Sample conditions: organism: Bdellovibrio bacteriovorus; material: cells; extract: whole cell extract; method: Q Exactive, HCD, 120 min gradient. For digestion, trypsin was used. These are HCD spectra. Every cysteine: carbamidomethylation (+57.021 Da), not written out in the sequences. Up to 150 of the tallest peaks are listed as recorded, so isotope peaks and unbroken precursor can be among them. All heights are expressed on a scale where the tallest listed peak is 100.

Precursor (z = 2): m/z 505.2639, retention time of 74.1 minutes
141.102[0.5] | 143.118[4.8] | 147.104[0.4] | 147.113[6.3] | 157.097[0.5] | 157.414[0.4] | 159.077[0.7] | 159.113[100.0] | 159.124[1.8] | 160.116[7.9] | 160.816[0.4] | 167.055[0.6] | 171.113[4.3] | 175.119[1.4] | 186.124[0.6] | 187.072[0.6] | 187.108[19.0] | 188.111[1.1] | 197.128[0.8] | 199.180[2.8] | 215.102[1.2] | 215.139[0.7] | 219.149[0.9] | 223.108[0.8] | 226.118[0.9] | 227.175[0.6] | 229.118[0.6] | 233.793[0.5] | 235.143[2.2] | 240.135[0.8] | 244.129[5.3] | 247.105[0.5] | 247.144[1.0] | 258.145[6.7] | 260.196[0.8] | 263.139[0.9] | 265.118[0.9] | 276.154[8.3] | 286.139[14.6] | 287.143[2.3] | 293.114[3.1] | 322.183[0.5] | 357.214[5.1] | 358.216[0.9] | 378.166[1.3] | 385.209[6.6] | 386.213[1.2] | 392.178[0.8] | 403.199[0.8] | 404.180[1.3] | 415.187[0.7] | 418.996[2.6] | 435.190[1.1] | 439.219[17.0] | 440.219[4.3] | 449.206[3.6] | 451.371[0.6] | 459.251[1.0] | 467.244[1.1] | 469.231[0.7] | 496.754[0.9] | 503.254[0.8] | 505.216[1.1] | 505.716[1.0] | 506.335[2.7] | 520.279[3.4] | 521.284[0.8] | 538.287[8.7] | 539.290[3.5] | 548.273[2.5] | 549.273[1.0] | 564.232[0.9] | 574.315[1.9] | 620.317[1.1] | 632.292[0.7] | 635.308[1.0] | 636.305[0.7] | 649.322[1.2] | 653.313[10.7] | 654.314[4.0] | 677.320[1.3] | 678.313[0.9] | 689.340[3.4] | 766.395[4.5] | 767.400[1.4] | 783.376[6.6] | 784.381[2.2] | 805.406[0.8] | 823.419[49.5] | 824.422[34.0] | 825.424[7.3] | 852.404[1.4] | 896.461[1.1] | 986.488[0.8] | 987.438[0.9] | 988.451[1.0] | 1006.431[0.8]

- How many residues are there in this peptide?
  The peptide is 9 residues long.

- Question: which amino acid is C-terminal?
  Lysine, symbol K.

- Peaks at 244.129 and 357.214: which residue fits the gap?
  The step is 113.085; leucine or isoleucine (L/I) has residue mass 113.084 and matches it.

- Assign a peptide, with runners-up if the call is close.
  SVGLDVYEK (99%)

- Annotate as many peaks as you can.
  159.113 -> a2 | 823.419 -> y7 | 824.422 -> y7 13C | 187.108 -> b2 | 439.219 -> y3 | 286.139 -> internal GLD | 653.313 -> y5 | 538.287 -> y4 | 276.154 -> y2 | 160.116 -> a2 13C | 825.424 -> y7 13C2 | 258.145 -> y2-H2O | 385.209 -> internal VGLD | 147.113 -> y1 | 244.129 -> b3 | 357.214 -> b4 | 143.118 -> internal GL-CO | 766.395 -> y6 | 440.219 -> y3 13C | 171.113 -> internal GL | 654.314 -> y5 13C | 539.290 -> y4 13C | 520.279 -> y4-H2O | 293.114 -> internal YE | 287.143 -> internal GLD 13C | 235.143 -> internal VY-CO | 767.400 -> y6 13C | 378.166 -> internal DVY | 215.102 -> internal DV | 386.213 -> internal VGLD 13C | 188.111 -> b2 13C | 635.308 -> y5-H2O | 263.139 -> internal VY | 496.754 -> parent-NH3++ | 358.216 -> b4 13C | 265.118 -> internal YE-CO | 226.118 -> b3-H2O | 521.284 -> y4-H2O 13C | 392.178 -> internal VYE | 805.406 -> y7-H2O | 229.118 -> internal LD | 157.097 -> internal VG

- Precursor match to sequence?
  The mass error is +0.5 ppm, as the calculated m/z is 505.2637.

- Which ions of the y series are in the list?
  y1, y2, y3, y4, y5, y6 and y7.

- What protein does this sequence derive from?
  Phosphoglycerate dehydrogenase (B9G79_11500, A0A1Z3N9J9, Bdellovibrio bacteriovorus), residues 252 to 260.